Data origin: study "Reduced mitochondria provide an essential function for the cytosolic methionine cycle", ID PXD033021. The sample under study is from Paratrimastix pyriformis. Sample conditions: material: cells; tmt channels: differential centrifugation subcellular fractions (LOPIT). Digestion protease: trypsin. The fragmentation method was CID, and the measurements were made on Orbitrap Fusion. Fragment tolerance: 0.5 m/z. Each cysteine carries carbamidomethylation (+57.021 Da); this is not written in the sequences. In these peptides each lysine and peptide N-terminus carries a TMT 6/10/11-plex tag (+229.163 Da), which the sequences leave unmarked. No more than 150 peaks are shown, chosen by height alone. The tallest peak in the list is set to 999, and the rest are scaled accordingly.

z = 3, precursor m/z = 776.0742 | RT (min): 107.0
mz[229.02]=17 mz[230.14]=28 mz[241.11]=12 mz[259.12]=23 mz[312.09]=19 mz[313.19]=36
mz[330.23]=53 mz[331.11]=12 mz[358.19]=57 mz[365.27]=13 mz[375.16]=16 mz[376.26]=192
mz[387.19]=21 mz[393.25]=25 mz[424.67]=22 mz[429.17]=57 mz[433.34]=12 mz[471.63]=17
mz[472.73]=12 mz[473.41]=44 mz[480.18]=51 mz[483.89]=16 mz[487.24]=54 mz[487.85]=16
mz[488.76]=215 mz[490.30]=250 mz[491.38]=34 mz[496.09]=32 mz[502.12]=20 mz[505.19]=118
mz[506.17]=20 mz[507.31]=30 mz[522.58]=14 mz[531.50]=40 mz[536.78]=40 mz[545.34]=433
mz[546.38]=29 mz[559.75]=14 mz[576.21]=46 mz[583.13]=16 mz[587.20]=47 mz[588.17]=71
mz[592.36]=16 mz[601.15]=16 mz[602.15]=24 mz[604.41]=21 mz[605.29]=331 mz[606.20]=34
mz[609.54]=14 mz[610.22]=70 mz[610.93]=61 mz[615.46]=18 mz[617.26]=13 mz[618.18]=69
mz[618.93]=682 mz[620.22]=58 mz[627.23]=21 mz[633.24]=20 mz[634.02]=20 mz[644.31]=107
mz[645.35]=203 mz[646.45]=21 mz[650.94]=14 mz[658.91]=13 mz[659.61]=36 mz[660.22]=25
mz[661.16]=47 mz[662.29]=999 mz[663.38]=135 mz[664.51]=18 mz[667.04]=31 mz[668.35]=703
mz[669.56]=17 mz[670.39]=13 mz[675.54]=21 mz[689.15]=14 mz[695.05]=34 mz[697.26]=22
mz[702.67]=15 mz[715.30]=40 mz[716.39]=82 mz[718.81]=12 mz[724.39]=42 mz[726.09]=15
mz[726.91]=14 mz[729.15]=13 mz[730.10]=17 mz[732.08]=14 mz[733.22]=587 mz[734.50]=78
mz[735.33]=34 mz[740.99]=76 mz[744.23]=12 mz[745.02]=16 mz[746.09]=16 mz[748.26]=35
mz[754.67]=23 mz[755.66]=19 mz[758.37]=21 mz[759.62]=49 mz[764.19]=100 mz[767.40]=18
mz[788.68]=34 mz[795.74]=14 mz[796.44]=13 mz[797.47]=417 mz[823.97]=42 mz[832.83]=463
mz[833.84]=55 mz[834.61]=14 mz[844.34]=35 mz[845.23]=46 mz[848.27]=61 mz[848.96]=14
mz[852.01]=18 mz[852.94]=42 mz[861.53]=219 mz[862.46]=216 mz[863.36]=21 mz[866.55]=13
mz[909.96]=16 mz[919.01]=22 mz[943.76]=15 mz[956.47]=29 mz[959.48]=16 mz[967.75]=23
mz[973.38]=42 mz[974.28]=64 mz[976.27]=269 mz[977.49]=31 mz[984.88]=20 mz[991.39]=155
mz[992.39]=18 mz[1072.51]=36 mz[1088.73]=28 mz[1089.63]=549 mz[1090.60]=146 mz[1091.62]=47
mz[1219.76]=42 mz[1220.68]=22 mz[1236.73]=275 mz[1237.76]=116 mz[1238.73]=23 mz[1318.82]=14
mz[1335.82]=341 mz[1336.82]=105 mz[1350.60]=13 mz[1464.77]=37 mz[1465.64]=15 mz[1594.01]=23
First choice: YNLNNQIFVEEAGDNK (secure)
Molecular formula: C97[13C]8H162N24[15N]2O33 | Calculated monoisotopic mass: 2325.2007 Da | Precursor error: +0.0 ppm | Bonds covered: 13 of 15 | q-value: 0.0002 | Order taken from the database: N5-Q6, E11-A12
Fragment annotation: y1+ = 376.26, y2+ = 490.30, y3+ = 605.29, y4+ = 662.29, y7+ = 991.39, b1+ = 393.25, b2+ = 507.31, b3+ = 620.22, b4+ = 734.50, b6++ = 488.76, b7+ = 1089.63, b8+ = 1236.73, b8++ = 618.93, b9+ = 1335.82, b9++ = 668.35, b10+ = 1464.77, b12++ = 832.83, b13++ = 861.53, b14++ = 919.01, y4-H2O+ = 644.31, y4-NH3+ = 645.35, b7++ or y8++ = 545.34, b4-H2O+ or y5-NH3+ = 716.39, y5+ or b10++ = 733.22, b15++ or b6+ = 976.27, y2+ M+1 = 491.38, y3+ M+1 = 606.20, y4-NH3+ M+1 = 646.45, y4+ M+1 = 663.38, b4+ M+1 = 735.33, y7+ M+1 = 992.39, b9+ M+1 = 1336.82, b10+ M+1 = 1465.64